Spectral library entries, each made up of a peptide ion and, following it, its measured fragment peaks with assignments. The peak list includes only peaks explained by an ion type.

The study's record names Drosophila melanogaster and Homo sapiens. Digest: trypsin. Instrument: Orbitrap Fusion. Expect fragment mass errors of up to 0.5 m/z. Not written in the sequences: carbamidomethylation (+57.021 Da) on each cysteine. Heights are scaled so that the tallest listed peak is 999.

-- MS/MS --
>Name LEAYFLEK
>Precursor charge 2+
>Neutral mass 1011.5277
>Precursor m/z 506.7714
(120.10,895) immonium F
(129.06,654) y1-18
(136.09,339) immonium Y
(147.10,299) y1
(215.13,999) a2
(243.11,526) b2
(258.11,152) y2-18
(276.15,146) y2
(314.15,106) b3
(389.16,148) y3
(536.19,179) y4
(624.18,103) b5
(699.28,126) y5
(770.25,732) y6
(771.20,388) y6 iso1
(881.33,95) y7-18
(899.27,395) y7
Estimated confidence: confident, 99%